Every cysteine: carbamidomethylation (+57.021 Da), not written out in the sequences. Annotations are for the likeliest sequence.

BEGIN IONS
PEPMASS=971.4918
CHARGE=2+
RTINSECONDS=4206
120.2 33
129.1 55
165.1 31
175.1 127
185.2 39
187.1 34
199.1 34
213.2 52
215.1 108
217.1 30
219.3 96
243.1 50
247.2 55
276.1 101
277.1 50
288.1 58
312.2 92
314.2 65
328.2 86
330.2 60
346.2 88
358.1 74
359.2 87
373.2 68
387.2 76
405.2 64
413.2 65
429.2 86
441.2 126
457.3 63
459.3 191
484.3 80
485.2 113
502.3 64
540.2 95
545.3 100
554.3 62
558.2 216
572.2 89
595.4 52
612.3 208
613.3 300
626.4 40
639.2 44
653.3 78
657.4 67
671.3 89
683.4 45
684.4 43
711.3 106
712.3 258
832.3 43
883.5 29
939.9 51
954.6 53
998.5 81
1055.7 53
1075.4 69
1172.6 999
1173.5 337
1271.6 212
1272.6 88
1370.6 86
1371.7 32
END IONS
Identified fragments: y12 1172.6, y12 M+1 1173.5, y13 1271.6, b4 459.3, y1 175.1, b4-H2O 441.2, a2 215.1, y5 545.3, b6 671.3, b5 572.2, y13 M+1 1272.6, y14 1370.6, b6-H2O 653.3, b3 358.1, y11 1075.4, y6-NH3 657.4, b5-H2O 554.3, a3 330.2, b2 243.1, y14 M+1 1371.7
Leading candidate: IEDTLVVPGGESAEGVVDR
Probability: 99%
PTMs: none
Theoretical neutral mass: 1940.9691 Da
Precursor mass error: -0.0 ppm
Bonds covered: 9 of 18
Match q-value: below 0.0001
Protein: Cytoplasmic peptidase PepQ (pepQ, I7FL25)
Species: Mycolicibacterium smegmatis
Observed mass: 1940.969 Da
Order taken from the database: I1-E2, G9-E14, G15-D18

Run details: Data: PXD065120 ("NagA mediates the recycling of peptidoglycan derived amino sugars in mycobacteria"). The sample derives from Mycolicibacterium smegmatis. The protease here was trypsin. Instrument of acquisition: Orbitrap Fusion. Expect fragment mass errors of up to 0.5 m/z.